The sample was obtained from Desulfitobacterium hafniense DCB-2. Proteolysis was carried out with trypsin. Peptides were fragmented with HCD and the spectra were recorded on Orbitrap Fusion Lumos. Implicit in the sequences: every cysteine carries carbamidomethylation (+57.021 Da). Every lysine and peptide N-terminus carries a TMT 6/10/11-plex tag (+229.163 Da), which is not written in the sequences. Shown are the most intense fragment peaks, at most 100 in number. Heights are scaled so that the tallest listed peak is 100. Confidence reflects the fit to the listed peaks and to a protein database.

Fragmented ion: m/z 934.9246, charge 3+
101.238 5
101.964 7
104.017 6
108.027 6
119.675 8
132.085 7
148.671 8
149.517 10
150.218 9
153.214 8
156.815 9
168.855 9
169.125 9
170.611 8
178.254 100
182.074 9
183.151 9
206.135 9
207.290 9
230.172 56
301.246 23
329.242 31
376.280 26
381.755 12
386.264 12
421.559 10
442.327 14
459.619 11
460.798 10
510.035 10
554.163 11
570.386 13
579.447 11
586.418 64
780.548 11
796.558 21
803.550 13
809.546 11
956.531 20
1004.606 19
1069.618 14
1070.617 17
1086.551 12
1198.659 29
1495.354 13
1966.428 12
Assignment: VIQEQEIEPLGAIKPIPIK
Confidence in the match: 99%
PTMs: only the fixed ones
Elemental formula: C122[13C]12H227N26[15N]3O34
Monoisotopic mass: 2801.7239 Da
Mass error: +10.0 ppm
Share of listed intensity explained: 45%
Backbone bonds with an ion: 9 of 18
Protein's organism: Desulfitobacterium hafniense
Observed mass: 2801.752 Da
Order not fixed by the main ion series: E4-E6, P9-K14, P15-I16, P17-I18
Fragment matches:
mz,ion
586.418,y3
230.172,intact tag
329.242,b1
1198.659,b8
376.280,y1
301.246,a1
796.558,y5
956.531,b6
1070.617,b7 13C
442.327,b2
1069.618,b7
570.386,b3
809.546,int. PLGAIK